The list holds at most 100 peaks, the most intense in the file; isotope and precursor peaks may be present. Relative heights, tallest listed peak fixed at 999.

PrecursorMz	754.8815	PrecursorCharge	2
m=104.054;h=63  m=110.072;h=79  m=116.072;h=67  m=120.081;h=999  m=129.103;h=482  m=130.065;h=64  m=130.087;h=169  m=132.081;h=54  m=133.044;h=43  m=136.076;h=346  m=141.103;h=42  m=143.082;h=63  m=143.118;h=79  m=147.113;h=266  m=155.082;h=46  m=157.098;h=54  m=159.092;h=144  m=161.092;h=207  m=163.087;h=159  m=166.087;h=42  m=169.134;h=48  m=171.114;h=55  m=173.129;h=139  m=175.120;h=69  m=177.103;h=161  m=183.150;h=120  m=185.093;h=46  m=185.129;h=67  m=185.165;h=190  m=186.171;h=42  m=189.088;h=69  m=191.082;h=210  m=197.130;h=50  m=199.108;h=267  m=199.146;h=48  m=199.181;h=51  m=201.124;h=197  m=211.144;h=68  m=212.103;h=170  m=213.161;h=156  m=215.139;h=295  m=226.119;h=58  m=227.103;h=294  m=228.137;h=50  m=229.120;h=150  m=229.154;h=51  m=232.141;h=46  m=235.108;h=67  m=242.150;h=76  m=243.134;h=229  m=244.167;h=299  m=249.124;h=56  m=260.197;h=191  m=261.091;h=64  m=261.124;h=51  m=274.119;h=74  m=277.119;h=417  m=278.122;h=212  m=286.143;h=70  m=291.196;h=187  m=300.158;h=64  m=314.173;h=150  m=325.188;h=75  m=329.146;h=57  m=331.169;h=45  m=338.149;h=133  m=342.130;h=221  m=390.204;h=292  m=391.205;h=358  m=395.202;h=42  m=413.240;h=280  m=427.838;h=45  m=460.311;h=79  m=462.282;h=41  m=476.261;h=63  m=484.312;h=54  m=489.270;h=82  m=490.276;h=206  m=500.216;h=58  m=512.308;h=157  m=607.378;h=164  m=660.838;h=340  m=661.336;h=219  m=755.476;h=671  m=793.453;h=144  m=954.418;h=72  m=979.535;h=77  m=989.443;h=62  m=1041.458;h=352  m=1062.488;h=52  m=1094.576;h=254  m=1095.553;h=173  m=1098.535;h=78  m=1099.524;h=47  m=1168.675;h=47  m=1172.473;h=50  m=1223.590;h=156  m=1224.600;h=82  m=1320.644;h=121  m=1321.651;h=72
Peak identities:
- 120.081: immonium F
- 129.103: y1-H2O
- 130.087: y1-NH3
- 147.113: y1
- 159.092: immonium W
- 161.092: a2
- 189.088: b2
- 260.197: y2
- 286.143: b3
- 342.130: internal-PED
- 460.311: y4
- 490.276: y7++
- 607.378: y5
- 660.838: y10++
- 661.336: y10++ M+1
- 793.453: y6
- 979.535: y7
- 1094.576: y8
- 1223.590: y9
- 1224.600: y9 M+1
- 1320.644: y10
- 1321.651: y10 M+1
Proposed peptides:
* TSPEDWWFTVIK	99%
PTMs: none | Formula: C73H101N15O20 | Mass error: +9.1 ppm | Share of listed intensity explained: 33% | Protein: Uncharacterized protein (NEMVEDRAFT_v1g216715, A7SSD0) | Protein positions: 118-129 | Organism: Nematostella vectensis | Neutral mass: 1507.748 Da

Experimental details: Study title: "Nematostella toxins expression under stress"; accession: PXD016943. Sample organism: Nematostella vectensis. Conditions of this sample: material: whole polyps (3 females pooled); strain: North Carolina population; treatment: control (20 °C, normal conditions). The proteins underwent trypsin digestion. MS instrument: Q Exactive | fragmentation: HCD.